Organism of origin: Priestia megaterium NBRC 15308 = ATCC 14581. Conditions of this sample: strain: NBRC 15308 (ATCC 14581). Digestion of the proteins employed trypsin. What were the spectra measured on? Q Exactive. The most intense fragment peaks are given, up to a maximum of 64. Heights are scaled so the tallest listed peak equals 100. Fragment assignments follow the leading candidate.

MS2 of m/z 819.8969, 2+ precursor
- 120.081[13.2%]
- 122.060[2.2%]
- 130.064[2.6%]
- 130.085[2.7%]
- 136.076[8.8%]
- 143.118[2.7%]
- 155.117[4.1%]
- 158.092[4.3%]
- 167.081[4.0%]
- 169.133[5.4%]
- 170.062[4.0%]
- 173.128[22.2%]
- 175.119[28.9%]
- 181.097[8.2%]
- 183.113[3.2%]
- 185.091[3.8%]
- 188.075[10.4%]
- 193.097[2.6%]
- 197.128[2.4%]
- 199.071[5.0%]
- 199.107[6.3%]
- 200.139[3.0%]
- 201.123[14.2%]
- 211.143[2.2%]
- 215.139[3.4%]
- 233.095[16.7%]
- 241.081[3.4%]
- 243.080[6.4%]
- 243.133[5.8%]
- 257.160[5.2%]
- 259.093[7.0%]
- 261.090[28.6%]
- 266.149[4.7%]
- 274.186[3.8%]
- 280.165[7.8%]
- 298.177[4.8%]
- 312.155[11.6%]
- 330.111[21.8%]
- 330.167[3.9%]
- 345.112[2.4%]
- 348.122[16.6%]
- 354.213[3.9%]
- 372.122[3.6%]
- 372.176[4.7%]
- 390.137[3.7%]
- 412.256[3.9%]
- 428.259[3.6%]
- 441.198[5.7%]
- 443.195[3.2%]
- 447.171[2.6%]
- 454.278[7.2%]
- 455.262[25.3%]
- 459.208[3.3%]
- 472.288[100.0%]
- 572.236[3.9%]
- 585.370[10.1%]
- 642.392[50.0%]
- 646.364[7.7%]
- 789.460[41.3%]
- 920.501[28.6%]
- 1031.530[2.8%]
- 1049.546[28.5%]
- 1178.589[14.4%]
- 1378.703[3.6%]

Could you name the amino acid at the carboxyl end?
Arginine (R)

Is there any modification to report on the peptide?
None.

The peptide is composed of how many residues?
Residues: 14.

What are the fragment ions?
y1 +R 175.119, y2 +V 274.186, y4 +PT 472.288, y5 +I 585.370, y6 +G 642.392, y7 +F 789.460, y8 +M 920.501, y9 +E 1049.546, y10 +E 1178.589, y12 +SL 1378.703, b2 +ME 261.090, b3 +S 348.122, y1-NH3 158.092, y2-NH3 257.160, y4-H2O 454.278, y4-NH3 455.262, y9-H2O 1031.530, b2-H2O 243.080, b3-H2O 330.111, b4-H2O 443.195, b5-H2O 572.236, a2 233.095, internal-SL-CO 173.128, internal-PT-H2O 181.097, internal-SL-H2O 183.113, internal-PT 199.107, internal-SL 201.123, internal-IP 211.143, internal-LE-CO 215.139, internal-EE-H2O 241.081, internal-LE 243.133, internal-EE 259.093, internal-PTV-H2O 280.165, internal-PTV 298.177, internal-ESL-H2O 312.155, internal-ESL 330.167, internal-LEE 372.176, internal-ESLE 459.208, imm(F) 120.081

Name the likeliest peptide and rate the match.
MESLEEMFGIPTVR - 0.99

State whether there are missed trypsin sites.
None were missed.

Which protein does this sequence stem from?
Winged helix DNA-binding domain protein (BG04_4976, A0A0B6AXP6), residues 1 to 14.

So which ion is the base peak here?
The signal at m/z 472.288 is annotated y4: the last 4 residues (PTVR), charge 1+.